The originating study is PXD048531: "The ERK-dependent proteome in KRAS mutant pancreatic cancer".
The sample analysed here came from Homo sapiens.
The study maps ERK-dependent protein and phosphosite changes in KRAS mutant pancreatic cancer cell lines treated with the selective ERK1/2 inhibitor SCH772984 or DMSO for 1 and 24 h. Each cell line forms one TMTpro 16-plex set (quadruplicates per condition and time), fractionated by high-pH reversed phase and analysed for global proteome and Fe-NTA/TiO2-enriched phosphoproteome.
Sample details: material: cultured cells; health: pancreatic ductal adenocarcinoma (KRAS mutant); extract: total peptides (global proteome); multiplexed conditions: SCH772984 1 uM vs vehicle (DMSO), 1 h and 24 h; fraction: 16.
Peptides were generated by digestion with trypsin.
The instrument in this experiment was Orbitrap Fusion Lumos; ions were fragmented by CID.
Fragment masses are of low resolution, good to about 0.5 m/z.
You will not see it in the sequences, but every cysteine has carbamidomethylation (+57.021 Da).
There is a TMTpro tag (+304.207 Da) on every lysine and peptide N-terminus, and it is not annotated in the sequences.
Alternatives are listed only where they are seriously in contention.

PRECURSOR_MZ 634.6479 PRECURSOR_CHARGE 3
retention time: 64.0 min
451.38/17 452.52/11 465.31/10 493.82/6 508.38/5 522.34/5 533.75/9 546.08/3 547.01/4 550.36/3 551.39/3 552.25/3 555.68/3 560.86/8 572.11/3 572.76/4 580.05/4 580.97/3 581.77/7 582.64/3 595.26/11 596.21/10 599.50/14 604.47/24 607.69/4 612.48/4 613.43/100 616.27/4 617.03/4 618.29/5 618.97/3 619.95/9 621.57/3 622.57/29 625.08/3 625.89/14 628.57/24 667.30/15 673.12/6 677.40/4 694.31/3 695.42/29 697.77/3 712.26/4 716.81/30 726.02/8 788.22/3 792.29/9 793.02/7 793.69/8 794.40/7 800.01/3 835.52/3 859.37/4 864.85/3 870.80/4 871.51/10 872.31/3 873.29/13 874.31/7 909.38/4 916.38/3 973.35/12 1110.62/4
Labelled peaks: y3 +FER (451.38); y6 +GM[+15.9949]G (712.26); y7 +F (859.37); y8 +G (916.38); y9 +G (973.35); y10++ +H (555.68); y11++ +P (604.47); b4 (695.42); b5 +P (792.29); b7++ +HG (493.82); b8++ +G (522.34); b13++ (800.01); y6-H2O (694.31); y14-H2O++ (716.81); b4-H2O (677.40); a4 (667.30); b6++ or y13+++ (465.31)
Possible identities:
#1 FGSVPHGGFGM[+15.9949]GFER, 0.99
Calculated mass: 1900.9215 Da
Bond coverage: 8 of 14
Precursor neutral mass: 1900.922 Da